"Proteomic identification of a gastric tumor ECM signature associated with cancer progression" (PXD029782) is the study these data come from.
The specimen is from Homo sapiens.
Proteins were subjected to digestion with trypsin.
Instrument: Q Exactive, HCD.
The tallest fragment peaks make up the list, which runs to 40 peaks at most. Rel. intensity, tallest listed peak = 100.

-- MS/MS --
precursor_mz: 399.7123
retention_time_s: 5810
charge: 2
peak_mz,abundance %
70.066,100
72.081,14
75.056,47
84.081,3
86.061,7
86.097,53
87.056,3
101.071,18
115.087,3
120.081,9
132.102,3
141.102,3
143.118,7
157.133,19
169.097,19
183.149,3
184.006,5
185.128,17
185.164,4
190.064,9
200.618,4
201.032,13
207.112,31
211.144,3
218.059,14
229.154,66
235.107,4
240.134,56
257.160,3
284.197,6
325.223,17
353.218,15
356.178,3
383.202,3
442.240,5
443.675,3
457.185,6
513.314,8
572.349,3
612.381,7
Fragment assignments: 132.102 (y1 +L), 229.154 (y2 +P), 218.059 (b2 +GC(cam)), 457.185 (b5 +PAA), 211.144 (y2-18), 190.064 (a2), 141.102 (int(PA-28)), 157.133 (int(AL-28)), 169.097 (int(PA)), 185.128 (int(AL)), 240.134 (int(PAA)), 353.218 (int(PAAL)), 70.066 (imm P), 86.097 (imm L/I)
Peptide call: GC(cam)PAALPL
Est. probability: 98%
PTMs: carbamidomethylation on C2
Elemental formula: C35H59N9O10S
Calculated mass: 797.4106 Da
Observed mass: 797.410 Da
Specificity: one end was not made by the enzyme